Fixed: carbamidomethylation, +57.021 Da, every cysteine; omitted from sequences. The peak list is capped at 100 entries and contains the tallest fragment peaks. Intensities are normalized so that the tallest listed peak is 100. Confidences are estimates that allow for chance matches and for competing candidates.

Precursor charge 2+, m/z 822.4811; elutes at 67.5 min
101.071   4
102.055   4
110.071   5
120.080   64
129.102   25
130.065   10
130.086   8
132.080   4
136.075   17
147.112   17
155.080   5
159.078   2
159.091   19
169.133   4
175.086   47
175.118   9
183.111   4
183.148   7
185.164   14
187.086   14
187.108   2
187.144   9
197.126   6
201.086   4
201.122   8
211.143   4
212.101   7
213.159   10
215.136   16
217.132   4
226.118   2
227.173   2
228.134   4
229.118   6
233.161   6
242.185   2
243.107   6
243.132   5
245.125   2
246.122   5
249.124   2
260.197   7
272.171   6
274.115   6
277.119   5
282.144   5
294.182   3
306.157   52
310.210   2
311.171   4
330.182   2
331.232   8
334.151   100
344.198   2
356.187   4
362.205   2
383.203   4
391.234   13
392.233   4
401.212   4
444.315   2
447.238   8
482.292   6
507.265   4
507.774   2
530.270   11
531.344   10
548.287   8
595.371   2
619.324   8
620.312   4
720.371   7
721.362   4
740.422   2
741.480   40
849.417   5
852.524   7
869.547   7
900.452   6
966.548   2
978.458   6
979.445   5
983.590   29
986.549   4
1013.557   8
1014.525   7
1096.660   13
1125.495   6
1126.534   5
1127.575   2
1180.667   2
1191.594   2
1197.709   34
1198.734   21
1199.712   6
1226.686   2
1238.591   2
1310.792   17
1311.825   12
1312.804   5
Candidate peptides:
1. FWITLNQPLSLALK [99%]
PTMs: none
Bond coverage: 11 of 13
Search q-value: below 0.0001
Assignments: y1 = 147.112; y2 = 260.197; y3 = 331.232; y4 = 444.315; y5 = 531.344; y7 = 741.480; y8 = 869.547; y9 = 983.590; y10 = 1096.660; y11 = 1197.709; y12 = 1310.792; b2 = 334.151; b3 = 447.238; b4 = 548.287; y1-H2O = 129.102; y1-NH3 = 130.086; y2-H2O = 242.185; y8-NH3 = 852.524; y9-NH3 = 966.548; y11-NH3 = 1180.667; y13-NH3²⁺ = 740.422; b4-H2O = 530.270; a2 = 306.157; internal-LS-H2O = 183.111; internal-PL-CO = 183.148; internal-IT-CO = 187.144; internal-IT-H2O = 197.126; internal-LS = 201.122; internal-PL = 211.143; internal-IT = 215.136; internal-QP = 226.118; internal-LN = 228.134; internal-NQ = 243.107; internal-LNQ = 356.187; internal-PLSLA = 482.292; immonium Q = 101.071; immonium F = 120.080; immonium W = 159.091

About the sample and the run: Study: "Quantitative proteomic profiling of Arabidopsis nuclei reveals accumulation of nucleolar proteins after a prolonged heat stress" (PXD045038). The sample comes from Arabidopsis thaliana. Conditions of this sample: strain: Col-0; material: seedling nuclei; time: 15-day-old seedlings; medium: MS medium with 1% sucrose; extract: nuclear protein extract. The peptides come from proteins digested with trypsin. The mass spectrometer used for acquisition was Q Exactive Plus.